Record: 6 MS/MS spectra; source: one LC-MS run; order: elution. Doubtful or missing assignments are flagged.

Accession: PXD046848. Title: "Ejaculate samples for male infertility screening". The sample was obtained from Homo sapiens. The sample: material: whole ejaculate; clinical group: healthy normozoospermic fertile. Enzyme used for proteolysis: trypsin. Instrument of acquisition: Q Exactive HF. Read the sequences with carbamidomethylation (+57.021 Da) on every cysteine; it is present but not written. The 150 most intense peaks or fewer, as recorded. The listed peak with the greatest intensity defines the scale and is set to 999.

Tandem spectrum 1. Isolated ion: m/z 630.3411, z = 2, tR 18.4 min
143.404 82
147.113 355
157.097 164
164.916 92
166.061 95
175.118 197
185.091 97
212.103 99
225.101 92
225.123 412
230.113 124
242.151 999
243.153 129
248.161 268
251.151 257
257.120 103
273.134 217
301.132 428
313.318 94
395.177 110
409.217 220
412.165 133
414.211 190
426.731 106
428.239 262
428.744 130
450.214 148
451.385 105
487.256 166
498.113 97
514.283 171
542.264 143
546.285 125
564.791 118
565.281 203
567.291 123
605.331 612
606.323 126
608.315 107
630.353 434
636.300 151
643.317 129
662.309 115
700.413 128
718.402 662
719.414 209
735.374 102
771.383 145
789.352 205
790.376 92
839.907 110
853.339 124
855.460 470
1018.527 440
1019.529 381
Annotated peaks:
y_1 +K: 147.113
y_2 +T: 248.161
y_5 +TQQ: 605.331
y_6 +L: 718.402
y_7 +H: 855.460
y_7++: 428.239
y_8 +Y: 1018.527
b_2 +IQ: 242.151
b_4 +YH: 542.264
y_4-NH3: 487.256
y_9-H2O++: 564.791
y_9-NH3++: 565.281
b_2-NH3: 225.123
internal TQ-H2O: 212.103
internal TQ: 230.113
internal HL: 251.151
internal YH-CO: 273.134
internal YH: 301.132
internal YHL: 414.211
b_2 isotope: 243.153
y_7++ isotope: 428.744
y_8 isotope: 1019.529
Interpretation: IQYHLTQQTK (secure)
PTMs: none
Chemical formula: C56H90N16O17
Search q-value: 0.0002
Taxon: Homo sapiens
Termini: one end was not made by the enzyme
Stretches of unproven order: I1-Q2, T6-Q8

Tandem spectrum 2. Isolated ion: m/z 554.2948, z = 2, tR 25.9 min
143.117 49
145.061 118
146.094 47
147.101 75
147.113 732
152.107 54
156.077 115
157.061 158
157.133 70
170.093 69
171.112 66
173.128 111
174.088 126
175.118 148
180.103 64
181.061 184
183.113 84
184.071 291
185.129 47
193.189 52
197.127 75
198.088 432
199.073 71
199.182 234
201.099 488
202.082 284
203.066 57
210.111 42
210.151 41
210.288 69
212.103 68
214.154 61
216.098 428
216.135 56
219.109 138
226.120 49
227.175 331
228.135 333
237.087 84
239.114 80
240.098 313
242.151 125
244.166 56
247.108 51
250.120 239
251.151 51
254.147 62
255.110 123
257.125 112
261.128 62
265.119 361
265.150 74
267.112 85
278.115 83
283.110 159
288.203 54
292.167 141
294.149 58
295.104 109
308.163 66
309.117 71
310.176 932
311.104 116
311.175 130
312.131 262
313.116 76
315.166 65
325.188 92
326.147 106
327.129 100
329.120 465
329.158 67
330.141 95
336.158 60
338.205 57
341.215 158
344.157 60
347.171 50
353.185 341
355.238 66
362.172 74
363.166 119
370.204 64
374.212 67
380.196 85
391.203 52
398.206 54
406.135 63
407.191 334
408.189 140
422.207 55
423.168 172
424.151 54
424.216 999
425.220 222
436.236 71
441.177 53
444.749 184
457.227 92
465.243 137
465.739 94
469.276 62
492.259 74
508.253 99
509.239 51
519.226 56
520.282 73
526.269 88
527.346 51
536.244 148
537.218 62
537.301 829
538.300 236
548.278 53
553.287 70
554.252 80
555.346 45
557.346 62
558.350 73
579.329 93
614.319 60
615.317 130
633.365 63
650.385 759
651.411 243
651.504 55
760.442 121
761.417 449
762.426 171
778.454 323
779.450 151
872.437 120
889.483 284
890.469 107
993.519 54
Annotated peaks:
y_1 +K: 147.113
y_2 +Y: 310.176
y_3 +N: 424.216
y_4 +L: 537.301
y_5 +L: 650.385
y_6 +Q: 778.454
y_8 +SQ: 993.519
b_3 +GGS: 202.082
b_4 +Q: 330.141
y_2-H2O: 292.167
y_3-NH3: 407.191
y_4-NH3: 520.282
y_5-NH3: 633.365
y_6-NH3: 761.417
y_7-NH3: 889.483
b_3-H2O: 184.071
b_4-H2O: 312.131
b_4-NH3: 313.116
b_5-NH3: 441.177
a_3: 174.088
internal SQQ-H2O: 326.147
internal LLN: 341.215
internal SQQ: 344.157
internal QLLN: 469.276
y_3 isotope: 425.220
y_4 isotope: 538.300
y_6-NH3 isotope: 762.426
Interpretation: GGSQQLLNYK (secure)
PTMs: none
Chemical formula: C48H78N14O16
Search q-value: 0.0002
Taxon: Homo sapiens
Termini: one end was not made by the enzyme
Stretches of unproven order: none

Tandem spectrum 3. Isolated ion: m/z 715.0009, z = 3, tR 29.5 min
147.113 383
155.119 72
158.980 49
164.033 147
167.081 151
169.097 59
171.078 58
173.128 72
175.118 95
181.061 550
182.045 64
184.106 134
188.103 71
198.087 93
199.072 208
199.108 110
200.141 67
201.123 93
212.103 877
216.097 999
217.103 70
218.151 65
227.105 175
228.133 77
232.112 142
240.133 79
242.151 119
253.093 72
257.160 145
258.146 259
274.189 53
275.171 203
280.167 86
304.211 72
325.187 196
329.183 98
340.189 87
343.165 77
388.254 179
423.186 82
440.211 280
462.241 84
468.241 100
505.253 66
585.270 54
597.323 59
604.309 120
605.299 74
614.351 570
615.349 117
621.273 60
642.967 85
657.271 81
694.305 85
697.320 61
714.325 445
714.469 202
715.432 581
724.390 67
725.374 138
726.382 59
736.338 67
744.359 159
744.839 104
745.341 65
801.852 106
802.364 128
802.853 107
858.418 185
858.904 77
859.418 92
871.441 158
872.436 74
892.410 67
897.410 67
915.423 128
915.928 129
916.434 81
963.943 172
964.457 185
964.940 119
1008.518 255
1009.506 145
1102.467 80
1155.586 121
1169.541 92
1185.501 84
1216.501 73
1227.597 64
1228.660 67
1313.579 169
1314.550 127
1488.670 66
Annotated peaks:
y_1 +K: 147.113
y_2 +Q: 275.171
y_3 +L: 388.254
y_5 +PE: 614.351
y_7 +EQ: 871.441
y_8 +H: 1008.518
y_9 +F: 1155.586
y_12++ +TCA: 744.359
y_13++ +D: 801.852
y_14++ +L: 858.418
y_15++ +N: 915.423
y_16++ +P: 963.943
y_16+++: 642.967
b_2 +SQ: 216.097
y_2-H2O: 257.160
y_2-NH3: 258.146
y_5-NH3: 597.323
y_6-H2O: 724.390
y_6-NH3: 725.374
y_10-NH3++: 605.299
b_2-H2O: 198.087
b_2-NH3: 199.072
a_2: 188.103
internal PNL: 325.187
internal PEL: 340.189
internal PNLD: 440.211
b_2 isotope: 217.103
y_5 isotope: 615.349
y_6-NH3 isotope: 726.382
y_15++ isotope: 915.928
y_15++ 2nd isotope: 916.434
Interpretation: SQPNLDTCAFHEQPELQK with an M+1 precursor (probable)
PTMs: only the fixed ones
Chemical formula: C91H140N26O32S
Stretches of unproven order: S1-Q2, T7-A9, E12-Q13, P14-E15

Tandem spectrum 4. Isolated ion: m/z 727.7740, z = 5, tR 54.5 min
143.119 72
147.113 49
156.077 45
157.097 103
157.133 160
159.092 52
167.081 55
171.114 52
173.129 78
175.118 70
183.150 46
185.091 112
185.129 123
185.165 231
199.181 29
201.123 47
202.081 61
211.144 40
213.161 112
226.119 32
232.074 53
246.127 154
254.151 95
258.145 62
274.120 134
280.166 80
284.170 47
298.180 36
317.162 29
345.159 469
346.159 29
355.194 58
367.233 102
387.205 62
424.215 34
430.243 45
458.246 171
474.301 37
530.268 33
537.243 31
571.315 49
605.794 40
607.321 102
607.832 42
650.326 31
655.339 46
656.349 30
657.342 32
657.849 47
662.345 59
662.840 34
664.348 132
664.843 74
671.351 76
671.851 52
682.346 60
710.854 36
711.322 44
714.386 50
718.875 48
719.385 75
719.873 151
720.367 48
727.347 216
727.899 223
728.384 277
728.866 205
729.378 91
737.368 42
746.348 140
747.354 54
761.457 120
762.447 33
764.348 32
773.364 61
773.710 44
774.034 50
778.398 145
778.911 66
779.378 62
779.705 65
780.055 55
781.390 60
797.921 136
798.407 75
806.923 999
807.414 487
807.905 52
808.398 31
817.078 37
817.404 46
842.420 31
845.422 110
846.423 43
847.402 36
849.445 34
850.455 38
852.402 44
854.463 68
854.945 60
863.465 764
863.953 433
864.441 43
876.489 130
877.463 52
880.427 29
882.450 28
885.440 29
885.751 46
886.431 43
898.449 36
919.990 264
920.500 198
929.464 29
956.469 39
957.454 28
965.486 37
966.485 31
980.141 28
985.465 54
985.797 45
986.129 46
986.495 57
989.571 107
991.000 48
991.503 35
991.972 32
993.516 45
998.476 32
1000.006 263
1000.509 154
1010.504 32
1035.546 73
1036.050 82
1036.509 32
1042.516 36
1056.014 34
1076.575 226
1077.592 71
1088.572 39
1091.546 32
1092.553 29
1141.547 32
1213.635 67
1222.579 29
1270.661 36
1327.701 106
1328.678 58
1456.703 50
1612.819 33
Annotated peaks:
y_1 +K: 147.113
y_2 +H: 284.170
y_4 +M[+15.9949]V: 530.268
y_6 +SE: 746.348
y_7 +V: 845.422
y_16++: 898.449
y_19++ +DLS: 1056.014
y_20++ +A: 1091.546
y_21+++ +H: 773.710
y_24+++ +FTS: 885.440
y_26+++ +NV: 956.469
y_27+++ +S: 985.465
b_2 +VL: 213.161
b_17++: 876.489
b_18++ +S: 919.990
b_30+++: 1035.546
a_2: 185.165
y_6 isotope: 747.354
y_7 isotope: 846.423
b_18++ isotope: 920.500
y_27+++ isotope: 985.797
y_27+++ 2nd isotope: 986.129
Interpretation: VLPSLGISNVFTSHADLSGISNHSNIQVSEM[+15.9949]VHK with an M+1 precursor (favoured)

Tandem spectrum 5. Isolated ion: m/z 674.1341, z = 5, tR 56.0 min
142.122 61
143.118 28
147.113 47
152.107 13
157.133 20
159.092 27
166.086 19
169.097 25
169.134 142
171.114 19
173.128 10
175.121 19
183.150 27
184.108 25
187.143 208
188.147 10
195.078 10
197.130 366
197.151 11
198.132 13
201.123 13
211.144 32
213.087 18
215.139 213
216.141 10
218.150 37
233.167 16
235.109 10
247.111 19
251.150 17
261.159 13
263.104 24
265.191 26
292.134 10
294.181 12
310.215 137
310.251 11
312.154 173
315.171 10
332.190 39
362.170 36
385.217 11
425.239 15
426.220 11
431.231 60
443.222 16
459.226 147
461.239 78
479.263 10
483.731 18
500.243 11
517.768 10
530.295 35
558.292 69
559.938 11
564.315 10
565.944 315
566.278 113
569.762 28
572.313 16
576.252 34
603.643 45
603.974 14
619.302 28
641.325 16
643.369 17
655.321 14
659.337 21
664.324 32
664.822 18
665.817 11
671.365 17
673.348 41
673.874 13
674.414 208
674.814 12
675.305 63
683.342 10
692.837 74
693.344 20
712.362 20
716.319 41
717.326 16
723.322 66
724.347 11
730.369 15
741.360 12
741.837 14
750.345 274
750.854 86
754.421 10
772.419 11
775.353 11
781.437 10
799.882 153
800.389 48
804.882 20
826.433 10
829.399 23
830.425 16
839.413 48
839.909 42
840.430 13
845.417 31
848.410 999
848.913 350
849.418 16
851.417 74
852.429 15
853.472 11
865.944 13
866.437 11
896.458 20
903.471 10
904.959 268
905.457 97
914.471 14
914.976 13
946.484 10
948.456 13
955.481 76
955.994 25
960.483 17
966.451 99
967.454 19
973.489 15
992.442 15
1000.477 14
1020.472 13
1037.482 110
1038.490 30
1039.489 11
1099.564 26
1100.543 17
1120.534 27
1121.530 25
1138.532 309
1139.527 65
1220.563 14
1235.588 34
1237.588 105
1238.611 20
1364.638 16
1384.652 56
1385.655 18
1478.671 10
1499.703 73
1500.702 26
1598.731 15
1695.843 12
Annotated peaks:
y_1 +K: 147.113
y_3 +HT: 385.217
y_4 +D: 500.243
y_6 +TD: 716.319
y_7 +I: 829.399
y_8 +H: 966.451
y_8++: 483.731
y_11++ +PTY: 664.324
y_11+++: 443.222
y_8-H2O: 948.456
y_11-H2O++: 655.321
y_19-H2O++: 1120.534
b_2-NH3: 195.078
b_5-H2O: 459.226
b_6-H2O: 572.313
a_2: 184.108
immonium W: 159.092
y_11++ isotope: 664.822
y_6 isotope: 717.326
y_8 isotope: 967.454
Interpretation: NPPPAIGQFWHVTDLHLDPTYHITDDHTK with an M+1 precursor (favoured); or N[+0.9840]PPPAIGQFWHVTDLHLDPTYHITDDHTK (outside chance)
Either deamidation, or the instrument picked a heavier isotope.
Taxon: Homo sapiens

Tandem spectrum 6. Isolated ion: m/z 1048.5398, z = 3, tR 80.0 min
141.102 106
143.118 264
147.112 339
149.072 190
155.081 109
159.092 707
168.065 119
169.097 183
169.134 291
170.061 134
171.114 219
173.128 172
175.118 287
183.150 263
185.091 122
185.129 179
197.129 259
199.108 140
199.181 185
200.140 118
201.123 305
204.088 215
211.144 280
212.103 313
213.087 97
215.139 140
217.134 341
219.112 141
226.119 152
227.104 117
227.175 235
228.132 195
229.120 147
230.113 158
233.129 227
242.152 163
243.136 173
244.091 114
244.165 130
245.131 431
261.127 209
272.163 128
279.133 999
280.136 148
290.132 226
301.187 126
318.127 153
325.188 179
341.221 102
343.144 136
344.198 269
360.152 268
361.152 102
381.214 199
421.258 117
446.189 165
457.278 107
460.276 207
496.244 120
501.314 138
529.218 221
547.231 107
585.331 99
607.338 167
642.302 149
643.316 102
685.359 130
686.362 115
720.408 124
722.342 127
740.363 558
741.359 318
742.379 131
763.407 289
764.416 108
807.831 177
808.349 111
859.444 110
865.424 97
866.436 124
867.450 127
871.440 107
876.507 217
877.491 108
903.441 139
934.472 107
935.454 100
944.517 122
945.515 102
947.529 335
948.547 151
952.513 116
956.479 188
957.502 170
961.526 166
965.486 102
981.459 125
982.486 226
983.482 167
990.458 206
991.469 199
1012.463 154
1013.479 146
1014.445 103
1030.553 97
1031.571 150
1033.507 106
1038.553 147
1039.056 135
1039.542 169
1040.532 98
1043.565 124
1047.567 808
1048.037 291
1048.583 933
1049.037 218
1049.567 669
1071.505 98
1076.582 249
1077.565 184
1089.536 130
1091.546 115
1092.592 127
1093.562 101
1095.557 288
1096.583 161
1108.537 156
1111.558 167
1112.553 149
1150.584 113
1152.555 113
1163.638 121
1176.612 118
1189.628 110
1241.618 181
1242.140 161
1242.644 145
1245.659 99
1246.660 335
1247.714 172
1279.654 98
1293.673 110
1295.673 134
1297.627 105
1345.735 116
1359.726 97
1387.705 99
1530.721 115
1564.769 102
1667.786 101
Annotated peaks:
y_1 +K: 147.112
y_3 +FS: 381.214
y_4 +D: 496.244
y_5 +F: 643.316
y_6 +P: 740.363
y_7 +Y: 903.441
y_8 +S: 990.458
y_9 +V: 1089.536
y_14: 1530.721
y_15 +H: 1667.786
y_17++ +SL: 934.472
y_23++: 1241.618
b_2 +WM: 318.127
b_3 +Q: 446.189
b_4 +T: 547.231
b_20++: 1076.582
y_6-H2O: 722.342
y_9-H2O: 1071.505
b_4-H2O: 529.218
b_5-H2O: 642.302
b_21-NH3++: 1111.558
a_2: 290.132
internal LSA: 272.163
internal MQT-H2O: 343.144
internal PFV: 344.198
internal MQT: 361.152
internal IPFV: 457.278
immonium W: 159.092
y_8 isotope: 991.469
Interpretation: WMQTIPFVLSASLHGGDLVVSYPFDFSK with an M+2 precursor (probable)
PTMs: none
Chemical formula: C149H217N33O40S
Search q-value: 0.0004
Taxon: Homo sapiens
Stretches of unproven order: W1-M2, P6-A11, S12-L13, G15-V19, F26-S27